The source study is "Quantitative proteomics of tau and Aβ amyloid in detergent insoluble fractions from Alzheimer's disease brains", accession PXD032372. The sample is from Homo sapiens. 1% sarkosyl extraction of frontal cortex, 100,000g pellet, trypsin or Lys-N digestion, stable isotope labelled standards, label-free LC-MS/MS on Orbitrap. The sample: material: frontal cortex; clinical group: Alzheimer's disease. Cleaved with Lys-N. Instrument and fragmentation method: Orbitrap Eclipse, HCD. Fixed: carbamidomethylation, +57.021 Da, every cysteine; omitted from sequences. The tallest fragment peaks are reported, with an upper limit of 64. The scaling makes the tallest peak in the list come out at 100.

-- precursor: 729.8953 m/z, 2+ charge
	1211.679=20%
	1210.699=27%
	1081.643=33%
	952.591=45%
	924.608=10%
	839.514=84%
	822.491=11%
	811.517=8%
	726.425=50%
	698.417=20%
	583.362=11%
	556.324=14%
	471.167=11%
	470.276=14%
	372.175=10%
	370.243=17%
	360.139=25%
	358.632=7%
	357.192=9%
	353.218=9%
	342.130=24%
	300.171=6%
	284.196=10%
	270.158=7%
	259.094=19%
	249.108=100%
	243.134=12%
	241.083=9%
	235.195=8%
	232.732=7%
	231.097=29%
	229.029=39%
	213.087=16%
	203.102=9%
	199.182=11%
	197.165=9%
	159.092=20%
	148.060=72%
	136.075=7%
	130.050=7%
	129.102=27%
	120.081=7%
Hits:
- KQLWGLLIEETE (0.99)
Elemental formula: C67H107N15O21
Cleavages seen: 8 of 11
Source protein: Spectrin beta chain, non-erythrocytic 1 (SPTBN1, Q01082)
Location: 1571-1582
Species: Homo sapiens
Order taken from the database: K1-L3, G5-L6
Fragment matches:
	1211.679=20% ?
	1210.699=27% b10+
	1081.643=33% b9+
	952.591=45% b8+
	924.608=10% a8+
	839.514=84% b7+
	822.491=11% b7-NH3+
	811.517=8% a7+
	726.425=50% b6+
	698.417=20% ?
	583.362=11% ?
	556.324=14% b4+
	471.167=11% ?
	470.276=14% internal LWGL
	372.175=10% internal IEE
	370.243=17% b3+
	360.139=25% y3-H2O+
	358.632=7% ?
	357.192=9% internal LWG
	353.218=9% b3-NH3+
	342.130=24% ?
	300.171=6% internal LW
	284.196=10% internal GLL
	270.158=7% ?
	259.094=19% internal EE
	249.108=100% y2+
	243.134=12% internal IE
	241.083=9% internal EE-H2O
	235.195=8% ?
	232.732=7% ?
	231.097=29% y2-H2O+
	229.029=39% ?
	213.087=16% ?
	203.102=9% ?
	199.182=11% ?
	197.165=9% ?
	159.092=20% imm. W
	148.060=72% y1+
	136.075=7% ?
	130.050=7% y1-H2O+
	129.102=27% ?
	120.081=7% ?